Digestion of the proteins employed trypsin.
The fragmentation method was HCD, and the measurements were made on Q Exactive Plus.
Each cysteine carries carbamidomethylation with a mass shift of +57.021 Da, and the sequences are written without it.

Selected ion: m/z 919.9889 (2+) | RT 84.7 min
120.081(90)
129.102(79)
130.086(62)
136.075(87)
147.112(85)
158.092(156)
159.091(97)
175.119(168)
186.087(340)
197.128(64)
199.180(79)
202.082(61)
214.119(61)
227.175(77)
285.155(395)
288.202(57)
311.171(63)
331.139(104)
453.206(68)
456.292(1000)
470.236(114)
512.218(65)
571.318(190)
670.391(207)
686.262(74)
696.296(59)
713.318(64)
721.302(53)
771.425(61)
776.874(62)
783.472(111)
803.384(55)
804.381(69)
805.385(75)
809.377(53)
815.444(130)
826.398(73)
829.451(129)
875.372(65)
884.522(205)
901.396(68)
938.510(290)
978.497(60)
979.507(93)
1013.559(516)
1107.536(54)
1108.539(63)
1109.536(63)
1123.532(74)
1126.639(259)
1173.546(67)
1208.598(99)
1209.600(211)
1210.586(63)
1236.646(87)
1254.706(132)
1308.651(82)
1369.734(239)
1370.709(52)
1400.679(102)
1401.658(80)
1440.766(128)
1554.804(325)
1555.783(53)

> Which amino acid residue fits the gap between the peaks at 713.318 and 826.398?
Observed 113.080, residue mass 113.084, matched to leucine or isoleucine (L/I).

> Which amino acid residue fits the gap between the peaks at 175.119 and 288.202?
The two peaks differ by 113.083; this matches leucine or isoleucine (L/I), residue mass 113.084.

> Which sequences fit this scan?
1. NAVNADQIETIVDPALR (90%)

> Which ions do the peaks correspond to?
158.092 [a2] | 175.119 [y1] | 186.087 [b2] | 214.119 [int VN] | 285.155 [b3] | 288.202 [y2] | 453.206 [b5-NH3] | 456.292 [y4] | 470.236 [b5] | 571.318 [y5] | 670.391 [y6] | 696.296 [b7-NH3] | 713.318 [b7] | 783.472 [y7] | 809.377 [b8-NH3] | 826.398 [b8] | 884.522 [y8] | 1013.559 [y9] | 1126.639 [y10] | 1254.706 [y11] | 1369.734 [y12] | 1440.766 [y13] | 1554.804 [y14]